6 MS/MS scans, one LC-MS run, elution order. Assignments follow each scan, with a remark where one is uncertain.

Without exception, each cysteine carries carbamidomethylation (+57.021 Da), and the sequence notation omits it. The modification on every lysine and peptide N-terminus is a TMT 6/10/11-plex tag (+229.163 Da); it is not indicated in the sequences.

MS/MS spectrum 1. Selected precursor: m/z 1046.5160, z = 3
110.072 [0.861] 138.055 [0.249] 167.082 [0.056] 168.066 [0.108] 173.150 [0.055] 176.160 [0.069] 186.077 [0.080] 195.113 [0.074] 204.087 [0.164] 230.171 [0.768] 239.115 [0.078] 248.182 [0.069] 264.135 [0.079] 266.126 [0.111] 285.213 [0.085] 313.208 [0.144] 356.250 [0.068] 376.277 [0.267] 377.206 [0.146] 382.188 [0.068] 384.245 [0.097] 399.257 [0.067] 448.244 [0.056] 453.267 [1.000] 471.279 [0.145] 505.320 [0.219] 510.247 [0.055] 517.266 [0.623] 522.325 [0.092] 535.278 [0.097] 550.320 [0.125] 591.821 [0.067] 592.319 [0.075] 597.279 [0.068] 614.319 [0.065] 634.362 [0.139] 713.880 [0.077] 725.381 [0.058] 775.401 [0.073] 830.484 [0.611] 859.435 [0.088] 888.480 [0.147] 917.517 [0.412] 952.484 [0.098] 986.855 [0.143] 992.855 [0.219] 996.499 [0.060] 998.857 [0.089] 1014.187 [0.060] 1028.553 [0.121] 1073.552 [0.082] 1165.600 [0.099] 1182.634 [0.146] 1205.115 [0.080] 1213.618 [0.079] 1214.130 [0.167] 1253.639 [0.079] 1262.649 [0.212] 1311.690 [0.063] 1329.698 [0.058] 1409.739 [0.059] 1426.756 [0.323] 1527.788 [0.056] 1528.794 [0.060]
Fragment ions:
376.277,y1
505.320,y2
634.362,y3
830.484,y5
917.517,y6
1182.634,y8
591.821,y8^2
1329.698,y9
1426.756,y10
713.880,y10^2
1213.618,y21^2
377.206,b1
448.244,b2
1028.553,y7-NH3
1165.600,y8-NH3
1311.690,y9-H2O
1409.739,y10-NH3
1205.115,y21-NH3^2
1253.639,y22-NH3^2
384.245,b2-CH4SO
517.266,b3-H3PO4
614.319,b4-H3PO4
952.484,b8-H3PO4
195.113,internal-PP
239.115,internal-HT
266.126,internal-HQ
382.188,internal-PFH
510.247,internal-PFHQ
597.279,internal-PFHQS
110.072,imm H
230.171,cleaved tag
592.319,y8^2 iso1
1214.130,y21^2 iso1
Peptide: M[Oxidation]AS[Phospho]PPPSGPPSAAHTPFHQSPVEEK
Probability correct: 0.95
Not ruled out: none

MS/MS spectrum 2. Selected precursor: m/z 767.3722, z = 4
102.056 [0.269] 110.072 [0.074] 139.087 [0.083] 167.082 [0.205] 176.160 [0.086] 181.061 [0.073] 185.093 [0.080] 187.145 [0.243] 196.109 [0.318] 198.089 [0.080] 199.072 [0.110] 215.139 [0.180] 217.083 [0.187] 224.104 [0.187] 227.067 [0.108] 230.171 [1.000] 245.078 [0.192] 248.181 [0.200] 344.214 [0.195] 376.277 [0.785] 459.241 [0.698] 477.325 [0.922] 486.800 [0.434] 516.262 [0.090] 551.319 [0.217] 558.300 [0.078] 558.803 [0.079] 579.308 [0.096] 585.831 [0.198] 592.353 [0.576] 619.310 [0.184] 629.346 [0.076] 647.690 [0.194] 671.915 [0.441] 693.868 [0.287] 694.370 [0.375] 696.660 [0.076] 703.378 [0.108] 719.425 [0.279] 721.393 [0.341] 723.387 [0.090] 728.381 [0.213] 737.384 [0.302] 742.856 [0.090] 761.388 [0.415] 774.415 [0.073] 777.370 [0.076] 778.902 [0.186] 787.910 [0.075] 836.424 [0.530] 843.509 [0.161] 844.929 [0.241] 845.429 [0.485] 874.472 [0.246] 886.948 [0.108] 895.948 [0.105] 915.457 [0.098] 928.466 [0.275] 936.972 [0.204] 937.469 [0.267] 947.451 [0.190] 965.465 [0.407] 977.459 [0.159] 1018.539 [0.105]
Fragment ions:
376.277,y1
477.325,y2
592.353,y3
721.393,y4
836.424,y5
965.465,y6
344.214,b1
459.241,b2
516.262,b3
486.800,b5^2
551.319,b6^2
742.856,b9^2
703.378,y4-H2O
947.451,y6-H2O
585.831,b7-H3PO4^2
629.346,b8-H3PO4^2
693.868,b9-H3PO4^2
737.384,b10-H3PO4^2
777.370,b10-H2O^2
787.910,b11-H3PO4^2
844.929,b12-H3PO4^2
187.145,internal-TI-CO
199.072,internal-SE-H2O
215.139,internal-TI
217.083,internal-SE
227.067,internal-ED-H2O
245.078,internal-ED
102.056,imm E
230.171,cleaved tag
694.370,b9-H3PO4^2 iso1
845.429,b12-H3PO4^2 iso1
Peptide: NDGVKES[Phospho]SESTNTTIEDEDTK
Probability correct: 0.90
Not ruled out: NDGVKESS[Phospho]ESTNTTIEDEDTK (prob. 0.10)
The fragments leave the site open.

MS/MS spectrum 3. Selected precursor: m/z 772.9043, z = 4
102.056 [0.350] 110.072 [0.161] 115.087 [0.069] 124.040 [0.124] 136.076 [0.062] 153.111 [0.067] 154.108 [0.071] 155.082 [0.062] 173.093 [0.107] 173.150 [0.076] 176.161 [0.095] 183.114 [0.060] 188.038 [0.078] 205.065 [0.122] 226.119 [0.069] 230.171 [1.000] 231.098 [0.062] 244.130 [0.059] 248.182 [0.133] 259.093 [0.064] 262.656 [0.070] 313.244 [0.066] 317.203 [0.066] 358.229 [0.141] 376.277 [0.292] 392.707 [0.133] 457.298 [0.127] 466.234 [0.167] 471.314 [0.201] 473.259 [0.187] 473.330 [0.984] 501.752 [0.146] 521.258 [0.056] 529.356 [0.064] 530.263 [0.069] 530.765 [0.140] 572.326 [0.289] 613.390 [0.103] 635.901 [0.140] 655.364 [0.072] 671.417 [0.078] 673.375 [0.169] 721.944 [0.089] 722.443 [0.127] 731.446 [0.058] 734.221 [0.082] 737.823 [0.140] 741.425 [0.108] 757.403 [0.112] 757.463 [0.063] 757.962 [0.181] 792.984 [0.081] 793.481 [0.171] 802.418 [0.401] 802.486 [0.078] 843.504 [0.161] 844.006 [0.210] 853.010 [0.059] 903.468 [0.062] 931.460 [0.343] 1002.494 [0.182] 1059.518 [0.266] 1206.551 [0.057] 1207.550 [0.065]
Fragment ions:
376.277,y1
473.330,y2
358.229,b1
457.298,b2
572.326,b3
673.375,b4
802.418,b5
931.460,b6
1002.494,b7
1059.518,b8
1206.551,b9
613.390,y4-H3PO4
635.901,y8-H3PO4^2
671.417,y9-H3PO4^2
721.944,y10-H3PO4^2
757.463,y11-H3PO4^2
792.984,y12-H3PO4^2
843.504,y13-H3PO4^2
655.364,b4-H2O
903.468,a6
155.082,internal-TA-H2O
173.093,internal-TA
205.065,internal-GM[Oxidation]
226.119,internal-TAA-H2O
231.098,internal-TE
244.130,internal-TAA
259.093,internal-EE
102.056,imm E
230.171,cleaved tag
722.443,y10-H3PO4^2 iso1
844.006,y13-H3PO4^2 iso1
1207.550,b9 iso1
Peptide: QVDTEEAGM[Oxidation]VTAATASNVKAS[Phospho]PK
Probability correct: 0.95
Not ruled out: QVDTEEAGM[Oxidation]VTAATAS[Phospho]NVKASPK (prob. 0.05)
The fragments leave the site open.

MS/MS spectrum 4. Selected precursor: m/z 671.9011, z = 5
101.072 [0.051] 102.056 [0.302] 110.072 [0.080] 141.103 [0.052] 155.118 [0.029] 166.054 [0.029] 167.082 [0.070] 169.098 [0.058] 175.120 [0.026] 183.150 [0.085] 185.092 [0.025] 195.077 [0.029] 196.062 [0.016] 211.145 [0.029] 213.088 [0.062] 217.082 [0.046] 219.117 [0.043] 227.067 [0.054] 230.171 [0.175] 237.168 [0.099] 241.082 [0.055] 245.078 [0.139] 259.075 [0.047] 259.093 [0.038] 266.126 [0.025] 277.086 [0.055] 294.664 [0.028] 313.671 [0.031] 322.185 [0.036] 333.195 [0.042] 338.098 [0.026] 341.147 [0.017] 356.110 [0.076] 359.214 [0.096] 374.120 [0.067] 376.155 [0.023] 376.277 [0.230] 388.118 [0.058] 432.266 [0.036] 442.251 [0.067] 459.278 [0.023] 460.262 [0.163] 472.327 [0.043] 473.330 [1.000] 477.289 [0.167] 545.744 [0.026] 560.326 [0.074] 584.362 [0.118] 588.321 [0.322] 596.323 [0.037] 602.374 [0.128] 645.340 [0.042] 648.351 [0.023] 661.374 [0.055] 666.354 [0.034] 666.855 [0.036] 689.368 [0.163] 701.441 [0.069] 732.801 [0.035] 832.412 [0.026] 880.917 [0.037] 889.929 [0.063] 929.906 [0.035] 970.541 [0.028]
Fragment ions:
376.277,y1
473.330,y2
237.168,y2^2
602.374,y3
701.441,y4
359.214,b1
460.262,b2
588.321,b3
689.368,b4
970.541,b7
584.362,y3-H2O
442.251,b2-H2O
832.412,b13-H3PO4^2
889.929,b14-H3PO4^2
929.906,b14-H2O^2
432.266,a2
560.326,a3
661.374,a4
183.150,internal-PL-CO
211.145,internal-PL
217.082,internal-ED-CO
227.067,internal-ED-H2O
241.082,internal-EE-H2O
245.078,internal-ED
259.075,internal-EM[Oxidation]-H2O
259.093,internal-EE
266.126,internal-HQ
277.086,internal-EM[Oxidation]
356.110,internal-EED-H2O
374.120,internal-EED
376.155,internal-EM[Oxidation]V
648.351,internal-PLATHQ
101.072,imm Q
102.056,imm E
110.072,imm H
230.171,cleaved tag
Peptide: ETQTPLATHQS[Phospho]EEDEEDEEM[Oxidation]VEPK
Probability correct: 0.60
Not ruled out: ETQTPLAT[Phospho]HQSEEDEEDEEM[Oxidation]VEPK (prob. 0.30)
The fragments leave the site open.

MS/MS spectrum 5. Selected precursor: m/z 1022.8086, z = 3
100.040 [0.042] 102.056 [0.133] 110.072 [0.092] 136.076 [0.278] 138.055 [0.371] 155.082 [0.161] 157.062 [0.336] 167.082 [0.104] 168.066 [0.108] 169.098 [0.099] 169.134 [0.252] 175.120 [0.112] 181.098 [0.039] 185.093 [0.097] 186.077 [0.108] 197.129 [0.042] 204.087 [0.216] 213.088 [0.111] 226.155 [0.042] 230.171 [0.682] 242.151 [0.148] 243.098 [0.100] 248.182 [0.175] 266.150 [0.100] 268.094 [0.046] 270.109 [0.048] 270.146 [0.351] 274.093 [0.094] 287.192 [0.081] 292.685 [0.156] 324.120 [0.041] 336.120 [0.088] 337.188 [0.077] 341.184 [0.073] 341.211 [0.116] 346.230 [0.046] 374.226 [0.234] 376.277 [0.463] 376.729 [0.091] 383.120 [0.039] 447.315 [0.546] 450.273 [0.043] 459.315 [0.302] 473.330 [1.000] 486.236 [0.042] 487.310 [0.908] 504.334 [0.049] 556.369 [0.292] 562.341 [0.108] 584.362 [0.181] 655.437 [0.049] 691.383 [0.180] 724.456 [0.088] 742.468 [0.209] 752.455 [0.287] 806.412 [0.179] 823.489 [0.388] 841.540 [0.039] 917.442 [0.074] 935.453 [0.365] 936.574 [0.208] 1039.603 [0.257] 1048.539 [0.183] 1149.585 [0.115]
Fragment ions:
376.277,y1
447.315,y2
562.341,y3
691.383,y4
806.412,y5
935.453,y6
1048.539,y7
1149.585,y8
287.192,b1
374.226,b2
487.310,b3
584.362,b4
752.455,b6
823.489,b7
936.574,b8
337.188,y4-H2O^2
917.442,y6-H2O
346.230,a2
459.315,a3
556.369,a4
724.456,a6
169.098,internal-PA
266.150,internal-PPA
450.273,internal-PPAAL
102.056,imm E
230.171,cleaved tag
Peptide: GSLPPAALES[Phospho]S[Phospho]DSTNTTIEDEDAK
Probability correct: 0.20
Not ruled out: GSLPPAALES[Phospho]SDS[Phospho]TNTTIEDEDAK (prob. 0.20); GSLPPAALES[Phospho]SDST[Phospho]NTTIEDEDAK (prob. 0.15); GSLPPAALESS[Phospho]DS[Phospho]TNTTIEDEDAK (prob. 0.10); something else (prob. 0.35)
The fragments leave the site open.

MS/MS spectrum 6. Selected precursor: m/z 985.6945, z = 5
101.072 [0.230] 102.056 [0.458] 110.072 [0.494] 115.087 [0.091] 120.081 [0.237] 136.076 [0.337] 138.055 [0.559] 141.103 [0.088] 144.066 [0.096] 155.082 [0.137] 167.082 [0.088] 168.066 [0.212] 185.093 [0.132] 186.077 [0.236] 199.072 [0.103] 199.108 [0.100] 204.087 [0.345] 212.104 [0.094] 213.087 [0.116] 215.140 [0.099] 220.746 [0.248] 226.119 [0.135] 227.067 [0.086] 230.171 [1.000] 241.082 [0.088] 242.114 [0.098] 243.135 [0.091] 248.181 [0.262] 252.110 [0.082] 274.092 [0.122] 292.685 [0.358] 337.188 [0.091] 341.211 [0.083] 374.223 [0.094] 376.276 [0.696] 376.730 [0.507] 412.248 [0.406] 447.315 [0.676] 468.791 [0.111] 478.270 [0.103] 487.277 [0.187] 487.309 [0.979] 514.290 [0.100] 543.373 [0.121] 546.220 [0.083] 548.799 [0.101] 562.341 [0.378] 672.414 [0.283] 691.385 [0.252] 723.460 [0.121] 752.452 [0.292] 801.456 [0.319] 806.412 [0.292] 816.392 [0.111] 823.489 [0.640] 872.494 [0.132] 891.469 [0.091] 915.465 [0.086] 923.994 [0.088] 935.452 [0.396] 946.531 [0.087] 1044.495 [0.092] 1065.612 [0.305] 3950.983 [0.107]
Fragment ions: no assignments
Peptide: unassigned

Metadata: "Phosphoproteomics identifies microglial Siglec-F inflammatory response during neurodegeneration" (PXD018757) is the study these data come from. Organism of origin: Mus musculus. For digestion, trypsin was used. Note that fragmentation was by HCD.